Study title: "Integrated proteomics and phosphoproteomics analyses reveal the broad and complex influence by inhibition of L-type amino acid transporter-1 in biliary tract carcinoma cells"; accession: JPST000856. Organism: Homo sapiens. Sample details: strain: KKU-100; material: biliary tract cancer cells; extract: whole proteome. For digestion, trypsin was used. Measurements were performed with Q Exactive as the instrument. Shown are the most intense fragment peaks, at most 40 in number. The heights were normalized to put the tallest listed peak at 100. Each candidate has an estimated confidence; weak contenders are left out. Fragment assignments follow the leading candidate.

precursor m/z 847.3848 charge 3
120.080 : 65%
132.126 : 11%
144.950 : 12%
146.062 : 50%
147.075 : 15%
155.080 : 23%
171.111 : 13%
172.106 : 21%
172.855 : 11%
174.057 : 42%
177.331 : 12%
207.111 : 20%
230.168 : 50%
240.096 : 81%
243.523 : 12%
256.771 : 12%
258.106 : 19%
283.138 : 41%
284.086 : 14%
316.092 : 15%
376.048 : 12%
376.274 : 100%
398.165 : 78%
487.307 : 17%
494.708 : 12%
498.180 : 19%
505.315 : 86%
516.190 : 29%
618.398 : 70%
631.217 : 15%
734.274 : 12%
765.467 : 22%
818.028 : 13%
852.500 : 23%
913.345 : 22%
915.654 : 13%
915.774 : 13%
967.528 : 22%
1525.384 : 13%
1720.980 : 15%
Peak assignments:
120.08	imm(F)
146.06	a1
155.08	PG internal
174.06	b1
230.17	cleaved tag
240.10	EQ-H2O internal
258.11	EQ internal
283.14	QPG internal
376.27	y1
398.17	PGQD internal
487.31	y2-H2O
505.32	y2
516.19	PTSDD internal
618.40	y3
765.47	y4
852.50	y5
967.53	y6
Rank 1: [+42.0106]-MEQPGQDPTSDDVMDSFLEK[+229.1629]
Match probability: 90%
Mods: acetylation on the N-terminus and a TMT 6/10/11-plex tag on K20
Chemical formula: C104[13C]4H167N24[15N]O41S2
Cleavages seen: 7 of 19
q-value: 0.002
Taxon: Homo sapiens
Measured neutral mass: 2539.133 Da
Residues whose order the peaks leave open: E2-M14